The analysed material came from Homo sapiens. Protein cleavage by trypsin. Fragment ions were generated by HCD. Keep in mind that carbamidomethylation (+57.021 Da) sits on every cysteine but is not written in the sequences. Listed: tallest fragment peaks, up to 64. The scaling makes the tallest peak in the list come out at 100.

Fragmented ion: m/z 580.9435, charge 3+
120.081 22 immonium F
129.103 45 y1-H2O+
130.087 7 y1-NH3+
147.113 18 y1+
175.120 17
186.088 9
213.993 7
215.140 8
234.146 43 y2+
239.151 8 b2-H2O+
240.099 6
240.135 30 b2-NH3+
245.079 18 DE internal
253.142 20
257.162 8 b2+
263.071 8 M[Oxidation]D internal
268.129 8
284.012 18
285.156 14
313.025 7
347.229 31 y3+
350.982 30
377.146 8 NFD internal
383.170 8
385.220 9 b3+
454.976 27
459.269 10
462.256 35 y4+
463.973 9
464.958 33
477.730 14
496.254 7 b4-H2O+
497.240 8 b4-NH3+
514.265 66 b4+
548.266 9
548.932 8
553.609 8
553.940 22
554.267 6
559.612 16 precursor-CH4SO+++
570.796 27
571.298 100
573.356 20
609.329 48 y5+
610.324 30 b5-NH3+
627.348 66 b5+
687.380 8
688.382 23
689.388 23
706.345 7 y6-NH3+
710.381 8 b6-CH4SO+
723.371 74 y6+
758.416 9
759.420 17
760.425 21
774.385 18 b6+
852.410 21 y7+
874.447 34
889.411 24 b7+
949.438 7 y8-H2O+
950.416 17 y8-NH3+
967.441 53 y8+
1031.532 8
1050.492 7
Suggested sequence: KQQELM[Oxidation]DENFDLSK
Confidence: 99%
PTMs: oxidation on M6
Formula: C73H117N19O28S
Calculated mass: 1739.8036 Da
Precursor mass error: +2.9 ppm
Share of listed intensity explained: 56%
Source protein: Calcium-binding and coiled-coil domain-containing protein 2 (CALCOCO2, Q13137)
Position in protein: 299-312
Precursor neutral mass: 1739.809 Da
Order not fixed by the main ion series: K1-Q2